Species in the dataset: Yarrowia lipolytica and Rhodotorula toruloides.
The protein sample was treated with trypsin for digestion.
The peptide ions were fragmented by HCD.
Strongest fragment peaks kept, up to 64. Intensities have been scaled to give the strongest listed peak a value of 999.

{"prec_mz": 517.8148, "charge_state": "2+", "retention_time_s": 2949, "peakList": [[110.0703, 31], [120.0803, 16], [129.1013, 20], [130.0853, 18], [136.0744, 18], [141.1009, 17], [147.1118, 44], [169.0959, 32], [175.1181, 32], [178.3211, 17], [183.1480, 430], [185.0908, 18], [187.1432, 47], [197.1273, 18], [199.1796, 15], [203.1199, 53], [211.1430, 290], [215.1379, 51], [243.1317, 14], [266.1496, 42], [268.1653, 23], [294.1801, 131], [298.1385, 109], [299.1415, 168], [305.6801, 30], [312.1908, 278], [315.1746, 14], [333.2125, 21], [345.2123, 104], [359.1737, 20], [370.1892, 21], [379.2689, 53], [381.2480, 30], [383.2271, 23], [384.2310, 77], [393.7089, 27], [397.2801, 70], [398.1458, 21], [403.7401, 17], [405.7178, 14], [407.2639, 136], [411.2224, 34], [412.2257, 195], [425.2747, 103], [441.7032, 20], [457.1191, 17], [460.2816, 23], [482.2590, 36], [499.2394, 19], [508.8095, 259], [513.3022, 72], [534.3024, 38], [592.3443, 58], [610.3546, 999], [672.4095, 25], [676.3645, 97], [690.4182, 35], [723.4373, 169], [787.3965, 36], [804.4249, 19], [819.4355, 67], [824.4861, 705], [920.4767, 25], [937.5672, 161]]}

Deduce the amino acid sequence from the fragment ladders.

Converting the precursor at m/z 517.8148 (2+) to neutral mass gives 1033.615 Da.

y series, reading in from the C-terminus, initial value water plus a proton (19.018):
y1 147.1118: +128.0940 = K
y3 345.2123: +198.1005 = a gap that could be P + T
y5 513.3022: +168.0899 = a gap that could be A + P
y6 610.3546: +97.0524 = P
y7 723.4373: +113.0827 = L/I
y8 824.4861: +101.0488 = T
y9 937.5672: +113.0811 = L/I
Step from the final y ion to the whole peptide (MH+): 97.06 = P

b series, N-terminal end first, starting from the mass of a proton (1.007):
b2 211.1430: +210.1357 = a gap that could be L/I + P
b3 312.1908: +101.0478 = T
b4 425.2747: +113.0839 = L/I
b? 690.4182: +265.1435 = a gap that could be H + K
Remaining mass between the last b ion and MH+ - H2O: 326.19 = a gap, not read here

Putting the steps together: PLTLP[168.0899][198.1005]K. This is not a full sequence. Mass does not tell L from I, so L stands for either.

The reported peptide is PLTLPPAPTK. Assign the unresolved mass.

168.0899 Da is PA, whose residues add up to 168.090.
198.1005 Da is PT, whose residues add up to 198.100.
Peptide mass: 1033.617 Da (calculated).

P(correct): 99%
Annotation:
| m/z | ion |
|---|---|
| 129.1013 | y1-H2O |
| 130.0853 | y1-NH3 |
| 141.1009 | internal-PA-CO |
| 147.1118 | y1 |
| 169.0959 | internal-PA |
| 183.1480 | a2 |
| 187.1432 | internal-LT-CO |
| 197.1273 | internal-LT-H2O |
| 211.1430 | b2 |
| 215.1379 | internal-LT |
| 266.1496 | internal-PPA |
| 294.1801 | b3-H2O |
| 305.6801 | y6²⁺ |
| 312.1908 | b3 |
| 345.2123 | y3 |
| 397.2801 | a4 |
| 403.7401 | y8-H2O²⁺ |
| 407.2639 | b4-H2O |
| 425.2747 | b4 |
| 460.2816 | y9-H2O²⁺ |
| 508.8095 | precursor-H2O²⁺ |
| 513.3022 | y5 |
| 592.3443 | y6-H2O |
| 610.3546 | y6 |
| 672.4095 | b7-H2O |
| 690.4182 | b7 |
| 723.4373 | y7 |
| 824.4861 | y8 |
| 937.5672 | y9 |